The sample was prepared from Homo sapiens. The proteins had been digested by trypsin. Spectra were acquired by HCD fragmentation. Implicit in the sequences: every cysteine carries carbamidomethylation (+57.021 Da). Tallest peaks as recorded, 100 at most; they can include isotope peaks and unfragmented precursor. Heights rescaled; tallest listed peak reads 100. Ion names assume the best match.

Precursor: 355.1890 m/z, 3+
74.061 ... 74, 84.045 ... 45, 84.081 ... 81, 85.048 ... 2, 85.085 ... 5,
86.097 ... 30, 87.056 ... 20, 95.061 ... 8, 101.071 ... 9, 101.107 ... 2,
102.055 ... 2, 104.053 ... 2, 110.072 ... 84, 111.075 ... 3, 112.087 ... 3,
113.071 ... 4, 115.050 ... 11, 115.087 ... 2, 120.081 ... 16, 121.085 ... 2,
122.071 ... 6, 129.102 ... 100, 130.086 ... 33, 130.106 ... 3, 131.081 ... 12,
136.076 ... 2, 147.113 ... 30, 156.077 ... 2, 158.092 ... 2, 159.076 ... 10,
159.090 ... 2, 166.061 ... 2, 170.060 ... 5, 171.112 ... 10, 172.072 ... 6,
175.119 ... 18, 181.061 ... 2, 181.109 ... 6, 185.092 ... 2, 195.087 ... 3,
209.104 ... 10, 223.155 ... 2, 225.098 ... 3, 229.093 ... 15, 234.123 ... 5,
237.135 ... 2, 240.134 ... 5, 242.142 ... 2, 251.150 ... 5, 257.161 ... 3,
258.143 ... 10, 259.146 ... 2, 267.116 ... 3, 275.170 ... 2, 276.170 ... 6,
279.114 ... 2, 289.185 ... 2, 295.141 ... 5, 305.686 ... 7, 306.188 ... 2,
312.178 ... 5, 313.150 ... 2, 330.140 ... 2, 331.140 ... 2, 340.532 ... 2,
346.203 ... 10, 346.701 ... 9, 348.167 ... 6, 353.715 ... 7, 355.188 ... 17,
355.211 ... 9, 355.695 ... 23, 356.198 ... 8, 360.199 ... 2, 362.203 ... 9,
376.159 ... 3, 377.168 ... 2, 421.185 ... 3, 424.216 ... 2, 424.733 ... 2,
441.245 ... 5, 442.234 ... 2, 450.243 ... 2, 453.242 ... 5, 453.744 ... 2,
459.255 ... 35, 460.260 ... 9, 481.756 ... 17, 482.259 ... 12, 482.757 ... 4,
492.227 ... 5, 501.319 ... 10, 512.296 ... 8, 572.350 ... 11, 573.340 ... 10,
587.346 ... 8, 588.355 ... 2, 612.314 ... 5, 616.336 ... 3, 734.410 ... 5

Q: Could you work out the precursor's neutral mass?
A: Taking the proton mass 1.00728 off the m/z and then multiplying by 3 gives 1062.545 Da.

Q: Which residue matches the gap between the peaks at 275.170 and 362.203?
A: Taking the difference yields 87.033, in agreement with serine (S), residue mass 87.032.

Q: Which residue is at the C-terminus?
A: Lysine [K].

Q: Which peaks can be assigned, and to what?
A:
m/z 147.11: y1
m/z 74.06: y1++
m/z 275.17: y2
m/z 362.20: y3
m/z 459.26: y4
m/z 587.35: y5
m/z 734.41: y6
m/z 424.73: y7++
m/z 453.24: y8++
m/z 481.76: y9++
m/z 159.08: b2
m/z 330.14: b4
m/z 129.10: y1-H2O
m/z 130.09: y1-NH3
m/z 257.16: y2-H2O
m/z 258.14: y2-NH3
m/z 441.25: y4-H2O
m/z 442.23: y4-NH3
m/z 131.08: a2
m/z 355.19: precursor+++
m/z 229.09: GGN internal
m/z 295.14: PSQ-H2O internal
m/z 313.15: PSQ internal
m/z 376.16: GGNF internal
m/z 84.05: immonium Q-NH3
m/z 84.08: immonium K-NH3
m/z 87.06: immonium N
m/z 101.07: immonium Q
m/z 101.11: immonium K
m/z 120.08: immonium F
m/z 85.05: immonium Q-NH3 13C
m/z 85.09: immonium K-NH3 13C
m/z 121.09: immonium F 13C
m/z 130.11: y1-H2O 13C
m/z 259.15: y2-NH3 13C
m/z 453.74: y8++ 13C
m/z 460.26: y4 13C
m/z 482.26: y9++ 13C
m/z 482.76: y9++ 13C2
m/z 588.36: y5 13C

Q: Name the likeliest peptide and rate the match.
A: TGGNFKPSQK
Confidence: 99%

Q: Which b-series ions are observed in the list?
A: b2 and b4.

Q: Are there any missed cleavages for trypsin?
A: None were missed.

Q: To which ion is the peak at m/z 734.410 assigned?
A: That peak, m/z 734.410, is y6: the last 6 residues (FKPSQK), charge 1+.

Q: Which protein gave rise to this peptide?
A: Tuftelin-interacting protein 11 (TFIP11, Q9UBB9), residues 121 to 130.